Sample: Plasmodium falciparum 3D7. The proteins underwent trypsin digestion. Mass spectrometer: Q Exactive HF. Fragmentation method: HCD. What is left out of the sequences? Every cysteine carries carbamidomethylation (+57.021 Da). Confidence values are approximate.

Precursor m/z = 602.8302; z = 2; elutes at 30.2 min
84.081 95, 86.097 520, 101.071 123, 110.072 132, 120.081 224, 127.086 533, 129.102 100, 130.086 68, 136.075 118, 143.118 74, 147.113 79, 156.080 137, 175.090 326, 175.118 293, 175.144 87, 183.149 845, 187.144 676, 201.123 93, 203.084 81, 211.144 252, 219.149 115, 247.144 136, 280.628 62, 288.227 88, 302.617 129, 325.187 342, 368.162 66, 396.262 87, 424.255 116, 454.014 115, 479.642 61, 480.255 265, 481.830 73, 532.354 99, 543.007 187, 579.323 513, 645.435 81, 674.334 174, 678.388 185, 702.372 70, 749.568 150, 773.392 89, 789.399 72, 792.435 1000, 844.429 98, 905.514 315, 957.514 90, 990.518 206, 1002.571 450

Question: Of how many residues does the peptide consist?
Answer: It has 11 residues.

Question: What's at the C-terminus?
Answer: It is arginine (R).

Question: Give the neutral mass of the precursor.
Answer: Subtract 1.00728 from the m/z and multiply the result by 2: 1203.646 Da.

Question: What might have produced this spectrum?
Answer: AMPINVVGFTR (99%)

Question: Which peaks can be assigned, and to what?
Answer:
ion	m/z
y1	175.118
y4	480.255
y5	579.323
y6	678.388
y7	792.435
y8	905.514
y9	1002.571
b2	203.084
a2	175.090
internal PI-CO	183.149
internal PI	211.144
internal PIN	325.187
internal PINV	424.255
Imm-L/I	86.097
Imm-F	120.081

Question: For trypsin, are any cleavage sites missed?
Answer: The peptide contains none.

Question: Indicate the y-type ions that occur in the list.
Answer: y1, y4, y5, y6, y7, y8 and y9.